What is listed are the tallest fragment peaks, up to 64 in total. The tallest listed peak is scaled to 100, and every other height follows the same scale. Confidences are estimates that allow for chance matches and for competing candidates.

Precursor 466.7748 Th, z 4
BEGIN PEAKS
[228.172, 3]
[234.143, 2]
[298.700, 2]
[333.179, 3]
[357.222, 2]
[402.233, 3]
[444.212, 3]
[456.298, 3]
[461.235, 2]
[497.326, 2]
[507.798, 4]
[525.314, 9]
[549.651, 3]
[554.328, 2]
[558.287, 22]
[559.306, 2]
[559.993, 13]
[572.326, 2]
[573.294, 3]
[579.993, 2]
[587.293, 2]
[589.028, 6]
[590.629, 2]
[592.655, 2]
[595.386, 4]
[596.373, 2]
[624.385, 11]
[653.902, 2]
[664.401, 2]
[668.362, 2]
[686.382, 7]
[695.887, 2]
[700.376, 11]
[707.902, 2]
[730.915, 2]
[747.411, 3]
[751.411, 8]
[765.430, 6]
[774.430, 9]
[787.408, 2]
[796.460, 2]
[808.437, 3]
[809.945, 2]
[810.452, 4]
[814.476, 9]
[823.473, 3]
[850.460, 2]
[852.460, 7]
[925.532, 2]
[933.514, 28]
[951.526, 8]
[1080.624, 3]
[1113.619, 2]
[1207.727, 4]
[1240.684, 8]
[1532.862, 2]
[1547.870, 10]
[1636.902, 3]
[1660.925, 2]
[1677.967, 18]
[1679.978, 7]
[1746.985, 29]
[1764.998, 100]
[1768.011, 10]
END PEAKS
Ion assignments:
- 333.179: y3
- 461.235: y4
- 558.287: y5
- 686.382: y6
- 814.476: y7
- 507.798: y9²⁺
- 572.326: y10²⁺
- 1240.684: y11
- 1677.967: y15
- 559.993: y15³⁺
- 1764.998: y16
- 456.298: b4
- 624.385: b6
- 951.526: b9
- 653.902: b12²⁺
- 549.651: b15³⁺
- 444.212: y4-NH3
- 668.362: y6-H2O
- 796.460: y7-H2O
- 695.887: y13-H2O²⁺
- 1547.870: y14-NH3
- 774.430: y14-NH3²⁺
- 1660.925: y15-NH3
- 1746.985: y16-H2O
- 933.514: b9-H2O
- 228.172: internal VK
- 357.222: internal SIR
Best candidate: VSIRPAPETVKKPQDAK
Certainty: 99%
Modified residues: none
Calculated mass: 1863.0578 Da
Precursor mass error: +6.6 ppm
Intensity explained: 69%
Cleavages seen: 13 of 16
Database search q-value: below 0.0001
Source protein: Complement C3 (C3, Q2UVX4)
Residues: 1364-1380
Protein's organism: Bos taurus
Measured neutral mass: 1863.070 Da
Residues whose order the peaks leave open: I3-R4, P5-A6, A16-K17

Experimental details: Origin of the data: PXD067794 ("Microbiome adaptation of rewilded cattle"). Biological source: Bos taurus. Conditions of this sample: material: feces; setting: rewilded free-ranging herd, forest and coastal foraging; extract: microbial cell protein, in-gel tryptic digest. The proteins had been digested by trypsin. The data come from timsTOF Pro.